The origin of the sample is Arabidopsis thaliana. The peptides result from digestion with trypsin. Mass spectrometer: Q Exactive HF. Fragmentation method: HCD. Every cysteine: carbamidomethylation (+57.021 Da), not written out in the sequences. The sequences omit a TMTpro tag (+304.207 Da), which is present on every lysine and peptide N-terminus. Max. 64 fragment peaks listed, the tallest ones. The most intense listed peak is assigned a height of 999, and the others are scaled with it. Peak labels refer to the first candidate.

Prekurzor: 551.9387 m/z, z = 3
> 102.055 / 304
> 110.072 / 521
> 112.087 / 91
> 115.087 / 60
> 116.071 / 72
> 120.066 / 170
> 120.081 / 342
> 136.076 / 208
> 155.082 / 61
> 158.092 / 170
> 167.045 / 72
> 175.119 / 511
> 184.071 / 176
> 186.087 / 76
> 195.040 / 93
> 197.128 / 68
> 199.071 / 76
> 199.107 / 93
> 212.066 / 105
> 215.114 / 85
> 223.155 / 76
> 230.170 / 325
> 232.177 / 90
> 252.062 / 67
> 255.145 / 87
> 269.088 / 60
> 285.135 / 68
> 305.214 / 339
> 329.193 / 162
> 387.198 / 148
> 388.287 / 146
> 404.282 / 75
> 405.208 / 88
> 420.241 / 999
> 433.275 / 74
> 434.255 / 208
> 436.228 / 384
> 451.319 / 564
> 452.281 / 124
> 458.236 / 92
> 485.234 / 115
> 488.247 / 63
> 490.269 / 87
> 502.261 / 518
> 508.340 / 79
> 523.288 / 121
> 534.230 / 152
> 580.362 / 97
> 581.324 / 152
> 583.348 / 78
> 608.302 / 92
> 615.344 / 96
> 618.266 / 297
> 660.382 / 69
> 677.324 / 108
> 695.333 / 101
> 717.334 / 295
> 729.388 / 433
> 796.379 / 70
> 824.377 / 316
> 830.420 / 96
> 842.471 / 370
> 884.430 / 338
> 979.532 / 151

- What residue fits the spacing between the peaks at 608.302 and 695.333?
  With a residue mass of 87.032, serine (S) matches the gap of 87.031.

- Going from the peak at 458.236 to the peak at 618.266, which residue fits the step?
  gap=160.030; residue=cysteine (C) with carbamidomethylation; residue mass=160.031

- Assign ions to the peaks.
  175.119 y1
329.193 y3
458.236 y4
618.266 y5
717.334 y6
830.420 y7
608.302 b3
695.333 b4
824.377 b5
158.092 y1-NH3
255.145 y2-NH3
677.324 b4-H2O
523.288 a2
796.379 a5
102.055 immonium E
112.087 immonium R-NH3
305.214 tag ion

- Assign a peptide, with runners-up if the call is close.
  * MDGSEIVCEGPR [90%]

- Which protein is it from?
  PGR5-like protein 1B, chloroplastic (PGRL1B, Q8GYC7), residues 160 to 171 (not unique: other genes encoding it, 3).

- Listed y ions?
  y1, y3, y4, y5, y6 and y7.

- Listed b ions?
  b3, b4 and b5.